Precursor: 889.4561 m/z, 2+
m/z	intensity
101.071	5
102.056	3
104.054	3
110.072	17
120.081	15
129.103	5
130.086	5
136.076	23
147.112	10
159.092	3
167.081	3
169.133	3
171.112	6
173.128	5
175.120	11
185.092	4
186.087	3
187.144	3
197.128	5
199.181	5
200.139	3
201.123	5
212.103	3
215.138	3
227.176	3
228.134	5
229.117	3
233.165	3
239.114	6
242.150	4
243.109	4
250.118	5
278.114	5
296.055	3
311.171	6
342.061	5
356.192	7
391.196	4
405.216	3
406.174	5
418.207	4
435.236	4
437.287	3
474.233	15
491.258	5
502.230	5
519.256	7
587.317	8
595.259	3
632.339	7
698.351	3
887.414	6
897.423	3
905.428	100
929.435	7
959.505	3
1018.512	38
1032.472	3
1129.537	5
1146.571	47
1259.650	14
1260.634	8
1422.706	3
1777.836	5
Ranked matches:
  LGANYLQLPVNC[Carbamidomethyl]PYR | 0.99
Molecular formula: C80H124N22O22S
Calculated monoisotopic mass: 1776.8981 Da
Cleavages seen: 10 of 14
Order taken from the database: L1-G2, P9-N11, P13-Y14
Peak annotations: {"101.07": "immonium Q", "136.08": "immonium Y", "169.13": "internal PV-CO", "171.11": "b2", "175.12": "y1", "186.09": "internal AN", "197.13": "internal PV", "242.15": "b3", "243.11": "internal GAN", "250.12": "internal NY-CO", "278.11": "internal NY", "311.17": "internal PVN", "356.19": "b4", "391.20": "internal NYL", "406.17": "internal GANY", "418.21": "y3-NH3", "435.24": "y3", "491.26": "a5", "502.23": "b5-NH3", "519.26": "b5", "595.26": "y4", "632.34": "b6", "905.43": "y7", "1018.51": "y8", "1129.54": "y9-NH3", "1146.57": "y9", "1259.65": "y10", "1422.71": "y11"}

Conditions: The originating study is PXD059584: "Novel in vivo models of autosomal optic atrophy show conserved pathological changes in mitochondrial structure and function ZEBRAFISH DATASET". The sample is from Danio rerio. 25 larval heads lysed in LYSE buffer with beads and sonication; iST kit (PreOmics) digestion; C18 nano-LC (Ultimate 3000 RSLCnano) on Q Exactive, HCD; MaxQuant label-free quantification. Digestion: trypsin. Measurements were performed with Q Exactive as the instrument. Note that fragments of known charge are reported as if singly charged.